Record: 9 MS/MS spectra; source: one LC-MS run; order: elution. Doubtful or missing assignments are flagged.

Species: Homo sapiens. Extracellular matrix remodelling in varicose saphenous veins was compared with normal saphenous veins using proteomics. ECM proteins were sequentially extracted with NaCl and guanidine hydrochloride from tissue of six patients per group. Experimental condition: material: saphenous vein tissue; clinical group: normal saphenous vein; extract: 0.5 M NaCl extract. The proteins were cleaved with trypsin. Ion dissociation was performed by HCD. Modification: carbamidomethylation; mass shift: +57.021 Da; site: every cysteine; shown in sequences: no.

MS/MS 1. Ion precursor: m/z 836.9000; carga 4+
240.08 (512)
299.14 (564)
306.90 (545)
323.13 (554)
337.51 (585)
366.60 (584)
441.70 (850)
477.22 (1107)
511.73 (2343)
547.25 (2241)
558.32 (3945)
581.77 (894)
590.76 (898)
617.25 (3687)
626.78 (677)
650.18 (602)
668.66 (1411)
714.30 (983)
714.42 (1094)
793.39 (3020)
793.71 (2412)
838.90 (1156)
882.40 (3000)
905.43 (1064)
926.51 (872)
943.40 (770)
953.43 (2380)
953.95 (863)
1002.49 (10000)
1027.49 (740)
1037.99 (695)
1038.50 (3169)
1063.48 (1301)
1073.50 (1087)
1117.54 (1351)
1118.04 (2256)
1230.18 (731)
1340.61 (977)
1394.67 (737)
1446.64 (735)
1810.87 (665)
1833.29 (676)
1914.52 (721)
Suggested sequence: RSEDEPPAASASAAPPPQRDEEEPDGVPEKGK selected as M+1
ID confidence: 0.90
Share of listed intensity explained: 65%; From protein: PRKC apoptosis WT1 regulator protein (PAWR, Q96IZ0); Position in protein: 107-138; Stretches of unproven order: R1-E5, P7-A8, S10-S12, P17-D25, G26-V27, P28-K32
Explained peaks: 441.70 -> b8++; 477.22 -> b9++; 511.73 -> b10-H2O++; 547.25 -> b11-H2O++; 558.32 -> y5+; 590.76 -> b12-H2O++; 617.25 -> b5+; 626.78 -> b13-NH3++; 668.66 -> y18+++; 714.30 -> b6+; 714.42 -> y7+; 882.40 -> b8+; 905.43 -> y16++; 953.43 -> b9+; 953.95 -> y17++; 1002.49 -> y18++; 1037.99 -> y19++; 1038.50 -> y10-NH3+; 1073.50 -> y20++; 1340.61 -> b14+

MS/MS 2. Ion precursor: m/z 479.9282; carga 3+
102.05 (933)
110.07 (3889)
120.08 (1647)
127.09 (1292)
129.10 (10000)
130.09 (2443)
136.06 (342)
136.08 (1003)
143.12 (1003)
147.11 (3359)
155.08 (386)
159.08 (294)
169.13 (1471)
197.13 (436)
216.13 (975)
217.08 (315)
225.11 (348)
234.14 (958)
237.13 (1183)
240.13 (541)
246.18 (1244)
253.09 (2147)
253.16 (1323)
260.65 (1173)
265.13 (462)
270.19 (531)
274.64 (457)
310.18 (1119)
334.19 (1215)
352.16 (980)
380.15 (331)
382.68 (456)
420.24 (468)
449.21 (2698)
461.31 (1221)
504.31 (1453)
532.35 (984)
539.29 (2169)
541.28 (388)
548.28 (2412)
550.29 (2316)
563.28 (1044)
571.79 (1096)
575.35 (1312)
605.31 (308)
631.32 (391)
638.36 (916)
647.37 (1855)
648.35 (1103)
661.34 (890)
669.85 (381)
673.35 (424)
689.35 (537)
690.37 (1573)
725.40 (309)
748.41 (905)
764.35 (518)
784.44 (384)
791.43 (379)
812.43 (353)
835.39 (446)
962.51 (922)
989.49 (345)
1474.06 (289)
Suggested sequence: [Carbamyl]-VPVHDVTDASKVK
ID confidence: 0.99
Share of listed intensity explained: 51%; From protein: Filamin-A (FLNA, P21333); Position in protein: 1440-1452; Stretches of unproven order: D5-V6, S10-K11
Explained peaks: 110.07 -> imm(H); 129.10 -> y1-H2O+; 130.09 -> y1-NH3+; 147.11 -> y1+; 240.13 -> b2+; 246.18 -> y2+; 334.19 -> PVH internal; 352.16 -> VHD internal; 449.21 -> PVHD internal; 461.31 -> y4+; 532.35 -> y5+; 541.28 -> y10-H2O++; 548.28 -> PVHDV internal; 550.29 -> y10++; 647.37 -> y6+; 648.35 -> y12++; 748.41 -> y7+; 962.51 -> y9+

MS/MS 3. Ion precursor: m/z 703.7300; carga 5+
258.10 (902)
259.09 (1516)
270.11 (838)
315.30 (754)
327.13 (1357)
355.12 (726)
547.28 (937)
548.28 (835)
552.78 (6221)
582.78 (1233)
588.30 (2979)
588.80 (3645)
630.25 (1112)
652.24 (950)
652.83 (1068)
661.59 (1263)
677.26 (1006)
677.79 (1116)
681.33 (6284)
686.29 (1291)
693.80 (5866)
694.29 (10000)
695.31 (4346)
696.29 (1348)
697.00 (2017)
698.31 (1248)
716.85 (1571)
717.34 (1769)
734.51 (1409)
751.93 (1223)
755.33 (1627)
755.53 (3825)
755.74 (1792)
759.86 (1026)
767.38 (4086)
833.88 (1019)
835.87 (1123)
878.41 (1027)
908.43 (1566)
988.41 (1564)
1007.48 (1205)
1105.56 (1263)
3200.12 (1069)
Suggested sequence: QIAERPAEETGPQEEEGETAGEAPVSHHAATER selected as M+1
ID confidence: 0.90
Share of listed intensity explained: 33%; From protein: Spectrin beta chain, erythrocytic (SPTB, P11277); Position in protein: 2080-2112; Stretches of unproven order: Q1-E18, G21-E22, P24-V25, S26-H28, A29-R33
Explained peaks: 547.28 -> y5+; 552.78 -> y10++; 582.78 -> b11-H2O++; 588.30 -> y11++; 588.80 -> y11++ isotope; 681.33 -> y13++; 716.85 -> y14++; 759.86 -> b14-H2O++; 767.38 -> y15++; 908.43 -> y8+

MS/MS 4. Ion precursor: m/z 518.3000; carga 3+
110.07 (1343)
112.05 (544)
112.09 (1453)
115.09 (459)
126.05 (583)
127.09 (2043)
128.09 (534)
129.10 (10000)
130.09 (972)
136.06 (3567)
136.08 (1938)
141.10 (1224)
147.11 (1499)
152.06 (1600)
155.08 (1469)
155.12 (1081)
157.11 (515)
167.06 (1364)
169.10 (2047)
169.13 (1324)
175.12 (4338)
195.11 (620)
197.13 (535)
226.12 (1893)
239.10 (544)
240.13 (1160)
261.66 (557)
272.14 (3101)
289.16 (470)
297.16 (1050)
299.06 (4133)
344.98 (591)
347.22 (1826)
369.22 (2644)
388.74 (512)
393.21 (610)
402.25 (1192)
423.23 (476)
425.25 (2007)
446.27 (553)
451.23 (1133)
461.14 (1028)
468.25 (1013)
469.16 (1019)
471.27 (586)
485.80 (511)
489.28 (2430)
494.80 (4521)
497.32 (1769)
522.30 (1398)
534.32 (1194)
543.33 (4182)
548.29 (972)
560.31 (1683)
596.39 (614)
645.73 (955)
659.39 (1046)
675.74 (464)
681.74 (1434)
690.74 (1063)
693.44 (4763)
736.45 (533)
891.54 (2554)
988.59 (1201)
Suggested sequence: [Carbamyl]-KGPAAPPPTPVKPPR
ID confidence: 0.90
Share of listed intensity explained: 41%; From protein: Caveolae-associated protein 3 (CAVIN3, Q969G5); Position in protein: 197-211; Stretches of unproven order: K1-A5, P8-T9
Explained peaks: 112.09 -> imm(R-NH3); 155.08 -> b3-NH3++; 157.11 -> y1-H2O+; 175.12 -> y1+; 226.12 -> b5-NH3++; 240.13 -> PAA internal; 297.16 -> GPAA internal; 347.22 -> y6++; 369.22 -> y3+; 388.74 -> y7-H2O++; 393.21 -> PPPT internal; 446.27 -> y8++; 451.23 -> b5-NH3+; 468.25 -> b5+; 485.80 -> y9-H2O++; 494.80 -> y9++; 497.32 -> y4+; 534.32 -> y10-H2O++; 543.33 -> y10++; 548.29 -> b6-NH3+; 596.39 -> y5+; 693.44 -> y6+; 891.54 -> y8+; 988.59 -> y9+

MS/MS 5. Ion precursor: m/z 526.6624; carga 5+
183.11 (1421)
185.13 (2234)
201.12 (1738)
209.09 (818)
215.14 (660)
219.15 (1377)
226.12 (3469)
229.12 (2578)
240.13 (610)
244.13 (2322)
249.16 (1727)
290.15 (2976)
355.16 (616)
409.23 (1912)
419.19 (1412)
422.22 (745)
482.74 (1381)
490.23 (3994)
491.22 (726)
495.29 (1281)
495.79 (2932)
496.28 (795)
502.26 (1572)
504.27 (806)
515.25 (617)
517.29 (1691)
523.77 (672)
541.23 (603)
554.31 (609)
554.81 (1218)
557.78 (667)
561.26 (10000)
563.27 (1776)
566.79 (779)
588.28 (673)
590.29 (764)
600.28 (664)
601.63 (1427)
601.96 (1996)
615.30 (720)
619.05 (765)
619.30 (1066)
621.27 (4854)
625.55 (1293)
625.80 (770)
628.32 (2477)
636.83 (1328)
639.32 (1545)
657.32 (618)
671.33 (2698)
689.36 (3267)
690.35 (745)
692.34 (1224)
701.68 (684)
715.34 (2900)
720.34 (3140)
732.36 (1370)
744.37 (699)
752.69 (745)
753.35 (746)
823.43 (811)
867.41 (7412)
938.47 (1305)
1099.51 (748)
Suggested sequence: [Carbamyl]-LDKENALDRAEQAEADKKAAEDR
ID confidence: 0.55
Alternative assignments: LDKENALDRAEQAEADKK[Carbamyl]AAEDR (confidence 0.35); LDKENALDRAEQAEADK[Carbamyl]KAAEDR (confidence 0.10)
Positional isomers that this scan does not fully resolve.
From protein: Tropomyosin alpha-1 chain (TPM1, P09493); Position in protein: 13-35
Explained peaks (best match): 244.13 -> a2+; 290.15 -> y2+; 409.23 -> y7++; 419.19 -> y3+; 490.23 -> y4+; 502.26 -> y9++; 557.78 -> y10-H2O++; 561.26 -> y5+; 563.27 -> y15+++; 566.79 -> y10++; 601.63 -> y16+++; 601.96 -> y16+++ isotope; 639.32 -> y17+++; 657.32 -> y12-H2O++; 689.36 -> y6+; 690.35 -> b18+++

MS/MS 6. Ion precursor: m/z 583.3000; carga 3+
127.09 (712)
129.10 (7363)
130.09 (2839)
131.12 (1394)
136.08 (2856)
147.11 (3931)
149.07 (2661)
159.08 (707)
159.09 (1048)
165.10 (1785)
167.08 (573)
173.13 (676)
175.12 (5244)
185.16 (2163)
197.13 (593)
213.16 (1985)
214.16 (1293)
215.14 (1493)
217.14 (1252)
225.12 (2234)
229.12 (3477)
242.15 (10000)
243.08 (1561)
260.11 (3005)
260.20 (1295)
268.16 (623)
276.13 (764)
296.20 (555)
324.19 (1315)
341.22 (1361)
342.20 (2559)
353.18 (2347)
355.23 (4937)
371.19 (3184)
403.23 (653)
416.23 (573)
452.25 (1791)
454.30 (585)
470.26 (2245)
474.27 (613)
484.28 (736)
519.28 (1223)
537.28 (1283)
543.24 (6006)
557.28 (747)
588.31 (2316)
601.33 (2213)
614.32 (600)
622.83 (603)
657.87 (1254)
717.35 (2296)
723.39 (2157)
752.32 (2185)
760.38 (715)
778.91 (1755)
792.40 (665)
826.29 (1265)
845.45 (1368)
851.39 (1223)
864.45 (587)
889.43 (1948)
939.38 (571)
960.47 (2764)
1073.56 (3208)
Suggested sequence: [Carbamyl]-MQMLKLDKENAIDR
ID confidence: 0.50
Alternative assignments: [Carbamyl]-MQMLKLDKENALDR (confidence 0.50)
Leucine and isoleucine cannot be told apart here.
Explained peaks (best match): 175.12 -> y1+; 403.23 -> y3+; 474.27 -> y4+; 537.28 -> y9++; 588.31 -> y5+; 601.33 -> y10++; 657.87 -> y11++; 717.35 -> y6+; 723.39 -> y12++; 778.91 -> y13-NH3++; 845.45 -> y7+; 960.47 -> y8+; 1073.56 -> y9+

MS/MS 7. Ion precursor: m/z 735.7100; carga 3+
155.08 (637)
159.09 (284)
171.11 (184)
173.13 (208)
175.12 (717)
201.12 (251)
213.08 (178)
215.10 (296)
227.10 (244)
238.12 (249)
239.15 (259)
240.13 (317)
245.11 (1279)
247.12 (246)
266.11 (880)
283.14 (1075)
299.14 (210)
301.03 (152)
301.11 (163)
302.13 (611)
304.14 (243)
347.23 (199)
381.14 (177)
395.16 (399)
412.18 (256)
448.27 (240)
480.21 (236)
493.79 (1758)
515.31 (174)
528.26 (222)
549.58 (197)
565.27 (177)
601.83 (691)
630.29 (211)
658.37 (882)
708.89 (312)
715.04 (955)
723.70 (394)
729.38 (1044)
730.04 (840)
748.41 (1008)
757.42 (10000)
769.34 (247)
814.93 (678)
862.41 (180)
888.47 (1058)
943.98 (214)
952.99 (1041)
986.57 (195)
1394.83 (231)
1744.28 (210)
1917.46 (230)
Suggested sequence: [Carbamyl]-Q[Deamidated]KEFDPTITDASLSLPSRR
ID confidence: 0.98
Share of listed intensity explained: 65%; From protein: Caldesmon (CALD1, Q05682); Position in protein: 118-136; Stretches of unproven order: Q1-K2, T9-D10, A11-L15, P16-R18
Explained peaks: 173.13 -> SL-CO internal; 175.12 -> y1+; 201.12 -> SL internal; 213.08 -> DP internal; 283.14 -> b2-H2O+; 412.18 -> b3-H2O+; 493.79 -> y9++; 515.31 -> y4+; 528.26 -> PTITD internal; 601.83 -> y11++; 658.37 -> y12++; 708.89 -> y13++; 730.04 -> p-NH3+++; 748.41 -> y14-H2O++; 757.42 -> y14++; 814.93 -> y15++; 888.47 -> y16++; 943.98 -> y17-H2O++; 952.99 -> y17++; 986.57 -> y9+

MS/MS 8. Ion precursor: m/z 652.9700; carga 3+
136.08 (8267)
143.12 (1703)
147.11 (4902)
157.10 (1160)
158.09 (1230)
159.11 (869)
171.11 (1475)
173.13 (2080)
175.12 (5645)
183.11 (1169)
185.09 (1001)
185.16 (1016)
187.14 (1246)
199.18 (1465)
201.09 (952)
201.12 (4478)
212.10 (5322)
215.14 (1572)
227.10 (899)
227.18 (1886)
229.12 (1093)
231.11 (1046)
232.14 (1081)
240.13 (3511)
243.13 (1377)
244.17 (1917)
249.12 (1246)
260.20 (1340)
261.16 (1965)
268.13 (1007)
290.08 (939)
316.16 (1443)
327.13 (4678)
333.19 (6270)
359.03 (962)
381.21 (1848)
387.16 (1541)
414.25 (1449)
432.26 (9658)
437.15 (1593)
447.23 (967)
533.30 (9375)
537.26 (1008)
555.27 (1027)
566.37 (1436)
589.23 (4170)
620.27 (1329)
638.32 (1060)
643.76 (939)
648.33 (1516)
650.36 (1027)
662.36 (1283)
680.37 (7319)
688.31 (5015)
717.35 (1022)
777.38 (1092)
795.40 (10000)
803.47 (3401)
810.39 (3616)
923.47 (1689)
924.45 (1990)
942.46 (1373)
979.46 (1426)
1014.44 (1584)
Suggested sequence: VGDTSLDPNDFDFTVTGR selected as M+1
ID confidence: 0.90
Share of listed intensity explained: 55%; From protein: Methyl-CpG-binding protein 2 (MECP2, P51608); Position in protein: 145-162; Stretches of unproven order: V1-G2, D3-D7, P8-D10
Explained peaks: 157.10 -> b2+; 158.09 -> y1-NH3+; 173.13 -> SL-CO internal; 175.12 -> y1+; 183.11 -> SL-H2O internal; 201.12 -> SL internal; 212.10 -> PN internal; 229.12 -> LD internal; 231.11 -> FT-H2O internal; 232.14 -> y2+; 249.12 -> FT internal; 327.13 -> DPN internal; 333.19 -> y3+; 414.25 -> y4-H2O+; 432.26 -> y4+; 533.30 -> y5+; 555.27 -> b6-H2O+; 662.36 -> y6-H2O+; 680.37 -> y6+; 688.31 -> b7+; 777.38 -> y7-H2O+; 795.40 -> y7+; 924.45 -> y8-H2O+; 942.46 -> y8+; 1014.44 -> b10+

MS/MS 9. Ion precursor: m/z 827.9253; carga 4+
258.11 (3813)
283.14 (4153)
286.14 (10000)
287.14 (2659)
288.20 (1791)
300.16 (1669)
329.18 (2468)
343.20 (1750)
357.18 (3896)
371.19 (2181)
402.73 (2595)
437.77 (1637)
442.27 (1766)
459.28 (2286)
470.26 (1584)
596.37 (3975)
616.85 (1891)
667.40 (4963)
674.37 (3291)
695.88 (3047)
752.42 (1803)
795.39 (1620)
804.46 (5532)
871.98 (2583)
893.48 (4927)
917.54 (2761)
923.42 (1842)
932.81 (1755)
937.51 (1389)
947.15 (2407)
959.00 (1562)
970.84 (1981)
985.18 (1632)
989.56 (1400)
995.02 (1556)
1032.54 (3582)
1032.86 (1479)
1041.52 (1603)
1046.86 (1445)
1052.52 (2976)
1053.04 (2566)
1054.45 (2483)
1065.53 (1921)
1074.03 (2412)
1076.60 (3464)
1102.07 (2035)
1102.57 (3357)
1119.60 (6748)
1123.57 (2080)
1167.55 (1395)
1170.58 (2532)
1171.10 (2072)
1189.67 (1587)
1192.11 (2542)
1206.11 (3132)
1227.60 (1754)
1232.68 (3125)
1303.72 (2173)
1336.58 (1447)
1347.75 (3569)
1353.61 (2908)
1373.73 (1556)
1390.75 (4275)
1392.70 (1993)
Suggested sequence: VADALTNAVAHVDDMPNALSALSDLHAHK[Carbamyl]LR
ID confidence: 0.99
Share of listed intensity explained: 64%; From protein: Hemoglobin subunit alpha (HBA1, P69905); Position in protein: 63-93; Stretches of unproven order: V1-A2, T6-V9, P16-A18, S23-D24, H28-K29, L30-R31
Explained peaks: 258.11 -> ADA internal; 283.14 -> PNA internal; 286.14 -> b3+; 287.14 -> TNA internal; 288.20 -> y2+; 300.16 -> DAL internal; 329.18 -> a4+; 343.20 -> ALSA internal; 357.18 -> b4+; 371.19 -> ADAL internal; 402.73 -> y6++; 442.27 -> a5+; 459.28 -> y7++; 470.26 -> b5+; 596.37 -> y4+; 616.85 -> y10++; 667.40 -> y5+; 695.88 -> y12++; 752.42 -> y13++; 804.46 -> y6+; 893.48 -> y16++; 917.54 -> y7+; 947.15 -> y26+++; 959.00 -> y17++; 1046.86 -> y29+++; 1065.53 -> y19-NH3++; 1074.03 -> y19++; 1102.57 -> y9-NH3+; 1119.60 -> y9+; 1123.57 -> y20++; 1192.11 -> y21++; 1227.60 -> y22++; 1232.68 -> y10+; 1303.72 -> y11+; 1373.73 -> y12-NH3+; 1390.75 -> y12+